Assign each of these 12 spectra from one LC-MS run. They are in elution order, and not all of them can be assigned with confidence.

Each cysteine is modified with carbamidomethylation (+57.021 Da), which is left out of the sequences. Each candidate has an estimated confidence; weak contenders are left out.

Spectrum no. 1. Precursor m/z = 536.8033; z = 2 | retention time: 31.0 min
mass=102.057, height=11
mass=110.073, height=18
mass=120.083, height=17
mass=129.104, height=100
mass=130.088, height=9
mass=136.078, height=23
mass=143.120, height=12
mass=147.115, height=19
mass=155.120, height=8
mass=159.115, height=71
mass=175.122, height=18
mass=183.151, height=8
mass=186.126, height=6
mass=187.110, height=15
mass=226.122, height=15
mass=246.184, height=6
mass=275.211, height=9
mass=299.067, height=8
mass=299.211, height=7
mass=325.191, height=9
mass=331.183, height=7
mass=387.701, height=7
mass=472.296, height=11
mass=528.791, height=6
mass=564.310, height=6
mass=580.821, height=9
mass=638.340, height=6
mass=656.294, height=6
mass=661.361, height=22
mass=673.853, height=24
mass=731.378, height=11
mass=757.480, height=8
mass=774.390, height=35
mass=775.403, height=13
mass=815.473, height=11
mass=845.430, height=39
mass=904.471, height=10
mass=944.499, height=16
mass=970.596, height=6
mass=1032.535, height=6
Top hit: KVAPEMIER, 99%
Mods: none
Bonds covered: 4 of 8
Protein match: SEC-C metal-binding domain-containing protein (RAK27_07635, A0AAW9JY25)
Position in protein: 118-126
Observed mass: 1071.592 Da
Fragment assignments: Imm-E = 102.057 | y1 = 175.122 | b3 = 299.211 | y6(2+) = 387.701 | b6-H2O = 638.340 | y6 = 774.390 | y7 = 845.430 | y8 = 944.499

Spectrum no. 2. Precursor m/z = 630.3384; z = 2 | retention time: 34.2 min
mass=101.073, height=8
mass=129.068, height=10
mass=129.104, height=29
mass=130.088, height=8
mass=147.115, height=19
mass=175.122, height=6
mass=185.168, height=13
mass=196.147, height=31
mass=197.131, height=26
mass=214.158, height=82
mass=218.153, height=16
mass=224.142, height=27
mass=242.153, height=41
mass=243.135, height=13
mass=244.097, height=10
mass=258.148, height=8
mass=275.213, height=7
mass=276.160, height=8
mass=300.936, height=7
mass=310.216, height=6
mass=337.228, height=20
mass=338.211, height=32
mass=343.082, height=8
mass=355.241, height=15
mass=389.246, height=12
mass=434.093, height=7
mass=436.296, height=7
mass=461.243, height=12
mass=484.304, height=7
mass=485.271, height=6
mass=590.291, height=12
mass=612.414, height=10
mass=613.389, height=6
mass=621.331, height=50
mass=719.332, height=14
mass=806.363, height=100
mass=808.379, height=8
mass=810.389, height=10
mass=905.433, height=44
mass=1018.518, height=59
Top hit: QILVSEENEAK, 99%
Mods: none
Bonds covered: 8 of 10
Protein match: tRNA uridine(34) hydroxylase (trhO, A0AAW9K540)
Position in protein: 268-278
Observed mass: 1258.662 Da
Fragment assignments: a1 = 101.073 | y1-H2O = 129.104 | y1-NH3 = 130.088 | y1 = 147.115 | a2 = 214.158 | y2 = 218.153 | b2-H2O = 224.142 | b2 = 242.153 | internal-EN = 244.097 | b3-H2O = 337.228 | b3-NH3 = 338.211 | b3 = 355.241 | b4-H2O = 436.296 | y4 = 461.243 | y5 = 590.291 | precursor-H2O(2+) = 621.331 | y6 = 719.332 | y7 = 806.363 | y8 = 905.433 | y9 = 1018.518

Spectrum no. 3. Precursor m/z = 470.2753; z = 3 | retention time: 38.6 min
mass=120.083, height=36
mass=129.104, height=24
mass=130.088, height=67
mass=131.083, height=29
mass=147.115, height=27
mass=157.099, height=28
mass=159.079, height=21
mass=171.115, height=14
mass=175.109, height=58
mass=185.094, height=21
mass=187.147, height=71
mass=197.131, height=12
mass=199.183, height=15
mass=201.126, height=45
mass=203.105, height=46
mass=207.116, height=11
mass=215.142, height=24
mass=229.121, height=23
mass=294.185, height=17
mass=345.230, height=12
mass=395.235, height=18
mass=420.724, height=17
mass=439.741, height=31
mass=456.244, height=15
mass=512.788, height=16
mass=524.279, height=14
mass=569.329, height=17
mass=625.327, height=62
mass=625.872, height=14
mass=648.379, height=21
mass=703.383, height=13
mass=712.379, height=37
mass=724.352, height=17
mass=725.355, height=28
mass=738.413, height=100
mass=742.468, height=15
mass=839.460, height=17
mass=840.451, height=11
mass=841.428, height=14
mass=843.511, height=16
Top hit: SALLIAHKDDIGR, 99%
Mods: none
Bonds covered: 7 of 12
Protein match: Glycerol dehydrogenase (RAK27_13715, A0AAW9K559)
Position in protein: 31-43
Observed mass: 1407.804 Da
Fragment assignments: a2 = 131.083 | b2 = 159.079 | y3 = 345.230 | y7(2+) = 420.724 | y8(2+) = 456.244 | y9(2+) = 512.788 | b10-NH3(2+) = 524.279 | y10(2+) = 569.329 | y11(2+) = 625.872 | y6 = 703.383 | y7 = 840.451
Another precursor seems to contribute: TTLTETFK (2+, m/z 470.76): y1 = 147.115 | b2 = 203.105 | y2 = 294.185 | y3 = 395.235 | y5 = 625.327 | y6 = 738.413 | y7 = 839.460

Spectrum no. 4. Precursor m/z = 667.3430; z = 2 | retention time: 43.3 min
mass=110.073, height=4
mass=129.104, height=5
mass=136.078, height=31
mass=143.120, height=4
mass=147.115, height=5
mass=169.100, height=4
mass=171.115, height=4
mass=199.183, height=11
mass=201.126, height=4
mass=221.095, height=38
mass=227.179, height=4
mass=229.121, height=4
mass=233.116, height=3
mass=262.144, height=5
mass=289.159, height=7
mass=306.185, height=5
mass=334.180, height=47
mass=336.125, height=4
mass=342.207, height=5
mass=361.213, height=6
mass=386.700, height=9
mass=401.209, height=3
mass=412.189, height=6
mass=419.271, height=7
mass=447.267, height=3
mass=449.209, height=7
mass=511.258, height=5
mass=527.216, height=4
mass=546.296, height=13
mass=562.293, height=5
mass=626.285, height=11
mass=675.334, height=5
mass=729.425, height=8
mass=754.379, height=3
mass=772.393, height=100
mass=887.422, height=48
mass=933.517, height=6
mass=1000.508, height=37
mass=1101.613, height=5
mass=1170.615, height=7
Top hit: YGIIDPEGQVDK, 99%
Mods: none
Bonds covered: 10 of 11
Protein match: UTP--glucose-1-phosphate uridylyltransferase (galU, A0AAW9JYN3)
Position in protein: 169-180
Observed mass: 1332.671 Da
Fragment assignments: y1-H2O = 129.104 | Imm-Y = 136.078 | internal-GI-CO = 143.120 | y1 = 147.115 | internal-GI = 171.115 | internal-II-CO = 199.183 | internal-ID-CO = 201.126 | b2 = 221.095 | internal-II = 227.179 | internal-ID = 229.121 | y2 = 262.144 | a3 = 306.185 | b3 = 334.180 | internal-IID = 342.207 | y3 = 361.213 | y7(2+) = 386.700 | internal-PEGQ = 412.189 | a4 = 419.271 | b4 = 447.267 | internal-PEGQV = 511.258 | y5 = 546.296 | b5 = 562.293 | internal-PEGQVD = 626.285 | y6 = 675.334 | y7-H2O = 754.379 | y7 = 772.393 | y8 = 887.422 | y9 = 1000.508 | y11 = 1170.615

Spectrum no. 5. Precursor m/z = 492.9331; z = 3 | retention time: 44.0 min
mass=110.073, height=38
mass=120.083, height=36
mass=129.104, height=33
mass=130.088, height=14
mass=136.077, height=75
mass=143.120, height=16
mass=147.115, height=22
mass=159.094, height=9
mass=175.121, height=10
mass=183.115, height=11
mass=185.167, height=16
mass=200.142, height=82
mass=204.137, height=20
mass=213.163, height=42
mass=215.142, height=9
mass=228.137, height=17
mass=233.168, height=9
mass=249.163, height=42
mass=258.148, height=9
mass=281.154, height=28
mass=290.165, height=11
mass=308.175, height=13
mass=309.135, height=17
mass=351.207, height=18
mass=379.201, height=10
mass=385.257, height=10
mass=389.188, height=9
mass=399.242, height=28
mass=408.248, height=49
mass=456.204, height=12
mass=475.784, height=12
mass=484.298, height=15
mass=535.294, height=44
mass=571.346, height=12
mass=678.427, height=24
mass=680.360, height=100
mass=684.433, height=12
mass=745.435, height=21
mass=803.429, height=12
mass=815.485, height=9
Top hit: YIGNHFPIPYQK, 90%
Mods: none
Bonds covered: 3 of 11
Protein match: non-specific serine/threonine protein kinase (pknB, A0AAW9JYJ3)
Position in protein: 99-110
Observed mass: 1475.777 Da
Fragment assignments: Imm-H = 110.073 | Imm-F = 120.083 | y1-NH3 = 130.088 | Imm-Y = 136.077 | y1 = 147.115 | a2 = 249.163 | y2-NH3 = 258.148 | y4 = 535.294 | y6 = 745.435

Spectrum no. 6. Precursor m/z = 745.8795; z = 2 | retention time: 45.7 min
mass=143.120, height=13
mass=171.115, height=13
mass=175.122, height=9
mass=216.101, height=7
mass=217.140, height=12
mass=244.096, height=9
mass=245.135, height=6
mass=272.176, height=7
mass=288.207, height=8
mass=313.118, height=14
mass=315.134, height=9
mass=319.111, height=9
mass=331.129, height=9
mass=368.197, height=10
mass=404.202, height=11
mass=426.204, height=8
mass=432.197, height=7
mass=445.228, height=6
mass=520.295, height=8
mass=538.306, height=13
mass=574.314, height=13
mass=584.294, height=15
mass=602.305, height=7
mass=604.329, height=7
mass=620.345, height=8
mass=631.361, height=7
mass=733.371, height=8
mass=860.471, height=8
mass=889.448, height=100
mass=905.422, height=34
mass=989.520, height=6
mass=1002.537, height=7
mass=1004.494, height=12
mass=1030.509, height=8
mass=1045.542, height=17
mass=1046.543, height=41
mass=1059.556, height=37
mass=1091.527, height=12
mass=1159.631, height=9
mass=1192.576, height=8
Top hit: GM(+15.99)GGIGLPGDLSSASR, 90%
Mods: oxidation on M2
Bonds covered: 6 of 15
Protein match: choloylglycine hydrolase (bsh, A0AAW9JR58)
Position in protein: 208-223
Observed mass: 1489.744 Da
Fragment assignments: y1 = 175.122 | b4 = 319.111 | b5-CH4SO = 368.197 | a5 = 404.202 | b5 = 432.197 | y9(2+) = 445.228 | b7-CH4SO = 538.306 | b7-H2O = 584.294 | b7 = 602.305 | y6 = 620.345 | y9 = 889.448 | y10 = 1002.537 | y11 = 1059.556
Another precursor seems to contribute: GLETSVGDEGGFAPR (2+, m/z 746.37): b2 = 171.115 | y2 = 272.176 | y6 = 604.329 | y7 = 733.371 | y9 = 905.422 | y10 = 1004.494 | y11 = 1091.527 | y12 = 1192.576

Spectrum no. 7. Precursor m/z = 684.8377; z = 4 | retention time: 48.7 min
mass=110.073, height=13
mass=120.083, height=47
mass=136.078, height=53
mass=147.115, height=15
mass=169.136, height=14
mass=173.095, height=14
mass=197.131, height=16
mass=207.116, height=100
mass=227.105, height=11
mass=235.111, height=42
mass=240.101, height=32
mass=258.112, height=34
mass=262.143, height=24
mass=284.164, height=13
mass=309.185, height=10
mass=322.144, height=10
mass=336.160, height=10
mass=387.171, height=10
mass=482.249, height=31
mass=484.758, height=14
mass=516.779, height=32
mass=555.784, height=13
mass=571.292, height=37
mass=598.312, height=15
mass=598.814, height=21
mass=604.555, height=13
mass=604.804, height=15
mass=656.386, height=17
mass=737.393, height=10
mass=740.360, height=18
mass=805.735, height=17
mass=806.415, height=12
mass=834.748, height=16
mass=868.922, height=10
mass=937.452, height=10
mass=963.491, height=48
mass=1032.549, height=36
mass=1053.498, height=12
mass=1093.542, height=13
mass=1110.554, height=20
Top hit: SFSPVITMHTEGNEITFTRPNDDK, 90%
Mods: none
Bonds covered: 9 of 23
Protein match: Large ribosomal subunit protein uL6 (rplF, A0AAW9K4H2)
Position in protein: 36-59
Observed mass: 2735.322 Da
Fragment assignments: Imm-H = 110.073 | Imm-F = 120.083 | y1 = 147.115 | a2 = 207.116 | b2 = 235.111 | y2 = 262.143 | internal-SPV = 284.164 | b3 = 322.144 | y21(4+) = 604.555 | y21(4+) M+1 = 604.804 | y19(3+) = 740.360 | y21(3+) = 805.735 | y22(3+) = 834.748 | y15(2+) = 868.922 | y16(2+) = 937.452 | y18(2+) = 1053.498 | y9 = 1093.542

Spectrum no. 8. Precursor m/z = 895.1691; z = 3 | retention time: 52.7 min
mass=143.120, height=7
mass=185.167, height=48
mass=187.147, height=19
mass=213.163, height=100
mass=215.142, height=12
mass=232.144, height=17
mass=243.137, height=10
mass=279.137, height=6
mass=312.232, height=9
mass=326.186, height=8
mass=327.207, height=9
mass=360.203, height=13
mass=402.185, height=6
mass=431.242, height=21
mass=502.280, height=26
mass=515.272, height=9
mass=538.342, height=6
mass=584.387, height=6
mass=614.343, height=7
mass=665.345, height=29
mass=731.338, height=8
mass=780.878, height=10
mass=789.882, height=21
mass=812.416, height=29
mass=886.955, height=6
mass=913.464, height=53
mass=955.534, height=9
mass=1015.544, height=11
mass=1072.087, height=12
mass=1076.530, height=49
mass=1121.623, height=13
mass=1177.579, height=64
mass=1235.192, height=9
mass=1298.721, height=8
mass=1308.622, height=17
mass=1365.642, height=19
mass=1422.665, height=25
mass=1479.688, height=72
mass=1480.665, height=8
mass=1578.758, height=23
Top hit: TIGGIVLTSSAQEKPQTGTVIAIGEGR, 60%
Observed mass: 2682.485 Da
Fragment assignments: a2 = 187.147 | b2 = 215.142 | y2 = 232.144 | y10-NH3 = 955.534 | y20(2+) = 1015.544 | y21(2+) = 1072.087 | y22(2+) = 1121.623 | y25(2+) = 1235.192 | y13 = 1298.721
Another precursor seems to contribute: VLVGGGMTYTFYAAQGR (2+, m/z 895.96): b2 = 213.163 | b3 = 312.232 | y3 = 360.203 | y4 = 431.242 | y5 = 502.280 | b7 = 614.343 | y6 = 665.345 | y7 = 812.416 | y8 = 913.464 | y9 = 1076.530 | y10 = 1177.579 | y11 = 1308.622 | y12 = 1365.642 | y13 = 1422.665 | y14 = 1479.688 | y15 = 1578.758

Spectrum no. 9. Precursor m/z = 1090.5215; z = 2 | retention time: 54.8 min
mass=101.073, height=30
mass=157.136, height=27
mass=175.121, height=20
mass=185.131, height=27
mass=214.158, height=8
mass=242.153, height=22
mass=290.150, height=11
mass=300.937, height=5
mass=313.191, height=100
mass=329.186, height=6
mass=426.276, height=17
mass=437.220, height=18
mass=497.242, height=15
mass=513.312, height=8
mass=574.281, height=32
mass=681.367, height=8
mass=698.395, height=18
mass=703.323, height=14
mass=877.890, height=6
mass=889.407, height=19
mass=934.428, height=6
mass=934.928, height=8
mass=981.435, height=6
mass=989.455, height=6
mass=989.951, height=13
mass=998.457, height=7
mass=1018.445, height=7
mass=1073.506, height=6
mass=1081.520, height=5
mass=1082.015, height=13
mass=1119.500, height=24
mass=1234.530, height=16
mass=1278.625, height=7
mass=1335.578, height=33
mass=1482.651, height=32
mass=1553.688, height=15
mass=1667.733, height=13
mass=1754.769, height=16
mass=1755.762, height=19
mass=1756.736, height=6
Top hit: AIQLSNAFTDTEWEHFDR, 99%
Mods: none
Bonds covered: 16 of 17
Protein match: 2,3-bisphosphoglycerate-independent phosphoglycerate mutase (gpmI, A0AAW9K1F3)
Position in protein: 264-281
Observed mass: 2179.028 Da
Fragment assignments: Imm-Q = 101.073 | a2 = 157.136 | y1 = 175.121 | b2 = 185.131 | internal-IQ-CO = 214.158 | internal-IQ = 242.153 | y2 = 290.150 | b3 = 313.191 | internal-QLS = 329.186 | b4 = 426.276 | y3 = 437.220 | b5 = 513.312 | y4 = 574.281 | b7-NH3 = 681.367 | b7 = 698.395 | y5 = 703.323 | y14(2+) = 877.890 | y6 = 889.407 | y15(2+) = 934.428 | y15(2+) M+1 = 934.928 | y16-H2O(2+) = 989.455 | y16-NH3(2+) = 989.951 | y16(2+) = 998.457 | y7 = 1018.445 | precursor-H2O(2+) = 1081.520 | precursor-NH3(2+) = 1082.015 | y8 = 1119.500 | y9 = 1234.530 | y10 = 1335.578 | y11 = 1482.651 | y12 = 1553.688 | y13 = 1667.733 | y14 = 1754.769 | y14 M+1 = 1755.762

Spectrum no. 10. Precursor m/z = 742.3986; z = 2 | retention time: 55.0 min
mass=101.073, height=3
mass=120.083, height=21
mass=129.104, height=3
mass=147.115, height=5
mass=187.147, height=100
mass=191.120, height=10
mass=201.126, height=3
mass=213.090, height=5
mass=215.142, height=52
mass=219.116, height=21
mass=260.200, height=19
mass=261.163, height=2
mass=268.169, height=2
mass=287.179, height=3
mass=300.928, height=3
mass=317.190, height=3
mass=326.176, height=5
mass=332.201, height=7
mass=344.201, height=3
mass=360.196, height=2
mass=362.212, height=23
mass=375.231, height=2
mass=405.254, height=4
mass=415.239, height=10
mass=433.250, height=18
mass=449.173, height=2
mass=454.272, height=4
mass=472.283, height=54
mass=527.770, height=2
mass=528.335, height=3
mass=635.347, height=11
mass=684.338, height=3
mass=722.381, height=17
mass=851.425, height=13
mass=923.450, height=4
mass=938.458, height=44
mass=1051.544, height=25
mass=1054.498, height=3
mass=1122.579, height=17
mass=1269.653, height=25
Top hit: TIFALSESYPDLK, 99%
Mods: none
Bonds covered: 11 of 12
Observed mass: 1482.783 Da
Fragment assignments: Imm-F = 120.083 | y1-H2O = 129.104 | y1 = 147.115 | a2 = 187.147 | internal-FA-CO = 191.120 | internal-LS = 201.126 | internal-PD = 213.090 | b2 = 215.142 | internal-FA = 219.116 | y2 = 260.200 | internal-IF = 261.163 | internal-PDL = 326.176 | internal-IFA = 332.201 | b3-H2O = 344.201 | b3 = 362.212 | y3 = 375.231 | a4 = 405.254 | b4-H2O = 415.239 | b4 = 433.250 | y4-H2O = 454.272 | y4 = 472.283 | y5 = 635.347 | y6 = 722.381 | y7 = 851.425 | y8 = 938.458 | y9 = 1051.544 | y10 = 1122.579 | y11 = 1269.653

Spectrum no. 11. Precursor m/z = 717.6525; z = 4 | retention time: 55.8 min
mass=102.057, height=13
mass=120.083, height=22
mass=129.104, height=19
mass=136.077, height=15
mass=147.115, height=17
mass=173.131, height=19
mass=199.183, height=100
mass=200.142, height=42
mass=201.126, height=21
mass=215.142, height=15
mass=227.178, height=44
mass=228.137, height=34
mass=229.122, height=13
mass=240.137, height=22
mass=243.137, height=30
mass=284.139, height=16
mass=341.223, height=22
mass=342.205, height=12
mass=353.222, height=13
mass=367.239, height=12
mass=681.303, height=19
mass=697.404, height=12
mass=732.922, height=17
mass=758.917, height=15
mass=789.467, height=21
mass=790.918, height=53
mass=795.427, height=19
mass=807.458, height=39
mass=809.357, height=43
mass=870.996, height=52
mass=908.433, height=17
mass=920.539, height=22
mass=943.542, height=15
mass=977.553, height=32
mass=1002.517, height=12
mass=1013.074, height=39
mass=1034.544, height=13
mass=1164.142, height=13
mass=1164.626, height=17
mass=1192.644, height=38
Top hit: IIGTVGGGGMANVYLAHDLILDRDVAVK, 90%
Mods: none
Bonds covered: 10 of 27
Observed mass: 2866.581 Da
Fragment assignments: y1-H2O = 129.104 | Imm-Y = 136.077 | y1 = 147.115 | internal-TV-CO = 173.131 | a2 = 199.183 | internal-TV = 201.126 | b2 = 227.178 | internal-DL = 229.122 | internal-DLI = 342.205 | b4-H2O = 367.239 | y12(2+) = 697.404 | y13(2+) = 732.922 | y14(2+) = 789.467 | y23(3+) = 795.427 | y15(2+) = 870.996 | y16(2+) = 920.539 | y17(2+) = 977.553 | y18(2+) = 1013.074 | y23(2+) = 1192.644

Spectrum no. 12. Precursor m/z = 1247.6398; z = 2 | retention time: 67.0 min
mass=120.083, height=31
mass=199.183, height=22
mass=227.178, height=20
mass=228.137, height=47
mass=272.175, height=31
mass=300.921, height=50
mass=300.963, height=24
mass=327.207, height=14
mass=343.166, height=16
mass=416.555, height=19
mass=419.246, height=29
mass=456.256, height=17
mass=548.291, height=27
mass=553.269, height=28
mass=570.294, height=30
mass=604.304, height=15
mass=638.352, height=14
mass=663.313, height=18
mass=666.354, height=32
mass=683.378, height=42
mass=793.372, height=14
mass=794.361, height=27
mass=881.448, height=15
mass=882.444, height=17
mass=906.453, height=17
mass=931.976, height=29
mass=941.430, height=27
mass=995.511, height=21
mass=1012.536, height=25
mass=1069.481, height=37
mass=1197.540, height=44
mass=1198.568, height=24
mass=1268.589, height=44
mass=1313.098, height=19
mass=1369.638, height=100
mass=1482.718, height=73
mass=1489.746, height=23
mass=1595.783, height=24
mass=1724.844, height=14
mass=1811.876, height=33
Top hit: LNVENISEIITAQQFMDEFPR, 99%
Mods: none
Bonds covered: 18 of 20
Protein match: asparagine synthase (glutamine-hydrolyzing) (asnB, A0AAW9JPU1)
Position in protein: 309-329
Observed mass: 2493.265 Da
Fragment assignments: Imm-F = 120.083 | internal-II-CO = 199.183 | internal-II = 227.178 | b2 = 228.137 | y2 = 272.175 | b3 = 327.207 | internal-NVE = 343.166 | y3 = 419.246 | b4 = 456.256 | y4 = 548.291 | b5-NH3 = 553.269 | b5 = 570.294 | y5 = 663.313 | b6-NH3 = 666.354 | b6 = 683.378 | y6 = 794.361 | b8-H2O = 881.448 | b8-NH3 = 882.444 | y15(2+) = 906.453 | y7 = 941.430 | b9-NH3 = 995.511 | b9 = 1012.536 | y8 = 1069.481 | y9 = 1197.540 | y10 = 1268.589 | y11 = 1369.638 | y12 = 1482.718 | y13 = 1595.783 | y14 = 1724.844 | y15 = 1811.876

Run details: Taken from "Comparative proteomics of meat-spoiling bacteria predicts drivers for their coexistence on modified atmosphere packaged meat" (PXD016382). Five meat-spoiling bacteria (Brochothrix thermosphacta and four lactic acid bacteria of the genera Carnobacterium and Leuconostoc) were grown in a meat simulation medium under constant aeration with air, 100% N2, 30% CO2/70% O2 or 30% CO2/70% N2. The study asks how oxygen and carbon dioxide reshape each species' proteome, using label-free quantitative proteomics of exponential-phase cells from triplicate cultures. Sample conditions: material: bacterial cells; medium: meat simulation medium; time: exponential growth phase. Protease: trypsin. Note that the data were acquired on Q Exactive HF-X with HCD fragmentation.